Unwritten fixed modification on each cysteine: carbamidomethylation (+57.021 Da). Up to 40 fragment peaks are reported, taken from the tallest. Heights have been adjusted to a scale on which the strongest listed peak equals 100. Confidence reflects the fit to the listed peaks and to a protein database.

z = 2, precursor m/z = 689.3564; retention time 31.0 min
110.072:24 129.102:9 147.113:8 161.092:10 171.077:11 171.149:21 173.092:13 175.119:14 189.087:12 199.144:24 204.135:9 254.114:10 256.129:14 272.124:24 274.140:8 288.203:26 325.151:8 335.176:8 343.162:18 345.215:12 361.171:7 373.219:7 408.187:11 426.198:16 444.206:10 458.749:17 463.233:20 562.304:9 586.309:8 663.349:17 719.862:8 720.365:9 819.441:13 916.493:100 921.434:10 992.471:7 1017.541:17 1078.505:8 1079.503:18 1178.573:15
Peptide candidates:
1) TSTATPGVTVGAMGK, probability 99%
Formula: C57H100N16O21S; Calculated monoisotopic mass: 1376.6970 Da; Precursor mass error: +0.9 ppm; Intensity explained: 59%; Protein: Arginine biosynthesis bifunctional protein ArgJ (argJ, Q0RFA7); Location: 157-171
Peaks accounted for:
129.102: y1-H2O
147.113: y1
161.092: a2
171.077: b2-H2O
173.092: internal-TA
189.087: b2
204.135: y2
256.129: internal-TPG
272.124: b3-H2O
274.140: internal-TAT
335.176: y3
343.162: b4-H2O
361.171: b4
444.206: b5-H2O
458.749: y10^2
463.233: y5
562.304: y6
586.309: y13-H2O^2
663.349: y7
819.441: y9
916.493: y10
1017.541: y11

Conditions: The sample was taken from Frankia alni ACN14a. Conditions of this sample: strain: ACN14a. Protein digestion was performed with trypsin. The experiment used Q Exactive as its mass spectrometer.